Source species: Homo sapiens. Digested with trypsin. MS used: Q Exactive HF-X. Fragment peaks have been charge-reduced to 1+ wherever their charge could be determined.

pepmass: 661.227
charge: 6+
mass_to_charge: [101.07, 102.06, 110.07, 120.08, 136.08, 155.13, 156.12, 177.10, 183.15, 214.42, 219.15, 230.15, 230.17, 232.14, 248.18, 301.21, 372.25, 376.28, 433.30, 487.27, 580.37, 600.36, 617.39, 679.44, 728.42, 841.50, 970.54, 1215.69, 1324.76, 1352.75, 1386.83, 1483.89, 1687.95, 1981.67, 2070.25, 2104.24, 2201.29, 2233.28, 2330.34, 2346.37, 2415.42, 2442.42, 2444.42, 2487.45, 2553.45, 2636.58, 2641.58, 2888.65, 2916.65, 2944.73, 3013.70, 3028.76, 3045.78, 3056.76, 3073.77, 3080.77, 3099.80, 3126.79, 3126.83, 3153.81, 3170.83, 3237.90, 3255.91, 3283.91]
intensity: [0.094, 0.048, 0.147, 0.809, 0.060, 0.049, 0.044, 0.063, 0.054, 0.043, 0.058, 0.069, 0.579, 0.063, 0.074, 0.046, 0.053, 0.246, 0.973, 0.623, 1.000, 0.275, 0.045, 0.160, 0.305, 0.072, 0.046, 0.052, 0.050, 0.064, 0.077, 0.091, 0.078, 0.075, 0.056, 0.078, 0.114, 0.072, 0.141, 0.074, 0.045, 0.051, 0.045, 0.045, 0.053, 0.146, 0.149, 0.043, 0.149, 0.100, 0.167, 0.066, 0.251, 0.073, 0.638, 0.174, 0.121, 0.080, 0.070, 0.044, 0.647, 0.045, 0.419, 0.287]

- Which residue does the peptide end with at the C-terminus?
  Lysine (K)

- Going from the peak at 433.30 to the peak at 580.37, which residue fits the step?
  The distance between the peaks is 147.07, which fits the residue mass of phenylalanine (F), 147.07.

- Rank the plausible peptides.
  [TMT6plex]-AADLQLEMTQK[TMT6plex]PHK[TMT6plex]K[TMT6plex]PGPGEPLVFGK[TMT6plex] (firm, 99%)

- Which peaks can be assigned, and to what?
  y1 376.28, y2 433.30, y3 580.37, y4 679.44, b1 301.21, b2 372.25, b3 487.27, b4 600.36, b5 728.42, b6 841.50, b7 970.54, b11 1687.95, b15 2636.58, b19 2944.73, b20 3073.77, b21 3170.83, b22 3283.91, b17-H2O 2+ 1386.83, b20-NH3 3056.76, b21-NH3 3153.81, a20 3045.78, a22 3255.91, precursor 2+ 1981.67, imm(Q) 101.07, imm(E) 102.06, imm(H) 110.07, imm(F) 120.08, tag ion 230.17